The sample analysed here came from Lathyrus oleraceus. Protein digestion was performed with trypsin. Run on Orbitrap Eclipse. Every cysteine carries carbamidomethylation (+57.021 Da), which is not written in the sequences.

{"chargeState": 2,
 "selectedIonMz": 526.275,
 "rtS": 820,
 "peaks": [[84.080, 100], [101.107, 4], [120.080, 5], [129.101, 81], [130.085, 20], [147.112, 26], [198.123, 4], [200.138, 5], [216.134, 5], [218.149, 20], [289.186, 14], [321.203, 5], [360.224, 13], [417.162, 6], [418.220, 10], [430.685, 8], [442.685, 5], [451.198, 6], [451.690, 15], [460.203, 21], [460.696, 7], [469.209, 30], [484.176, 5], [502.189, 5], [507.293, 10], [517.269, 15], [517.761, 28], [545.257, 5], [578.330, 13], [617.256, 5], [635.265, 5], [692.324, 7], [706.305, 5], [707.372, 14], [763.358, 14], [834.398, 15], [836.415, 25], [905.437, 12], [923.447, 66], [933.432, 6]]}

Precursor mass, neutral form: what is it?
By the relation M = (m/z − 1.00728) × 2, M is 1050.535 Da.

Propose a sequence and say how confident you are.
KSEEAFAAAK (99%)

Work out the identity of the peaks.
[(84.080, "imm. K-NH3"), (129.101, "y1-H2O"), (923.447, "y9"), (517.761, "prec-NH3++"), (147.112, "y1"), (836.415, "y8"), (218.149, "y2"), (130.085, "y1-NH3"), (517.269, "prec-H2O++"), (834.398, "b8"), (763.358, "b7"), (289.186, "y3"), (707.372, "y7"), (360.224, "y4"), (578.330, "y6"), (905.437, "b9"), (507.293, "y5"), (692.324, "b6"), (417.162, "internal SEEA"), (216.134, "b2"), (545.257, "b5"), (120.080, "imm. F"), (200.138, "y2-H2O"), (101.107, "a1"), (198.123, "b2-H2O")]

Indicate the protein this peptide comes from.
glutamate-1-semialdehyde 2,1-aminomutase (KIW84_050033, A0A9D4WIQ7, Pisum sativum), residues 53 to 62.

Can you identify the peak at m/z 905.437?
You are looking at b9 at m/z 905.437, which corresponds to the first 9 residues (KSEEAFAAA), charge 1+.